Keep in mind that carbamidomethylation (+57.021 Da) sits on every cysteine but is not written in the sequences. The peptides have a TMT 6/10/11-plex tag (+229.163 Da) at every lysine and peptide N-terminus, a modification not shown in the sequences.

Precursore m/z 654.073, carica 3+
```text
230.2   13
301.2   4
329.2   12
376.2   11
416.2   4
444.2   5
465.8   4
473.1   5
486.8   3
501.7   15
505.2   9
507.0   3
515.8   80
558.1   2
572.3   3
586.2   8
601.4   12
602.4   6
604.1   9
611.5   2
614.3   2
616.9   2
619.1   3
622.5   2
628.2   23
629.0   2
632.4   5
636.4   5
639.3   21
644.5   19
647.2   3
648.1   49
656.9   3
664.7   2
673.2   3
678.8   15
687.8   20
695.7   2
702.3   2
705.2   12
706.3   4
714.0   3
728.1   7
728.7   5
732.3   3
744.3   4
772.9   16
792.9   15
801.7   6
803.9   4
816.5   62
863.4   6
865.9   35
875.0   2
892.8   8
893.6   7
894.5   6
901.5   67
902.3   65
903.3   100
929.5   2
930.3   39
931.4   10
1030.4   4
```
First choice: VSGISKPQTVEK
Confidence: almost certain
Chemical formula: C79[13C]12H157N18[15N]3O25
Intensity explained: 48%
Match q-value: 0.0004
Source protein: Cytospin-A (Specc1l, Q2KN98)
Position in protein: 14-25
Species: Mus musculus
Order not shown by the fragments: P7-Q8
Explained peaks: 301.2 = a1, 329.2 = b1, 376.2 = y1, 416.2 = b2, 465.8 = y6^2+, 473.1 = b3, 505.2 = y2, 515.8 = b6^2+ or y10^3+, 604.1 = y3, 628.2 = b8^2+, 644.5 = y7^2+, 648.1 = prec-18^3+, 673.2 = b5, 678.8 = b9^2+ or y8-18^2+, 687.8 = y8^2+, 705.2 = y4, 706.3 = y4 13C, 744.3 = y9^2+, 772.9 = y10^2+, 792.9 = b11^2+, 816.5 = y11^2+, 930.3 = y6, 931.4 = y6 13C

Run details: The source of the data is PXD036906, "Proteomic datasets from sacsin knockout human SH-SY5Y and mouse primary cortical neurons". Biological source: Mus musculus. The digestion used trypsin. The spectra were recorded with CID fragmentation. Low-resolution MS/MS; allow 0.5 m/z on fragment masses.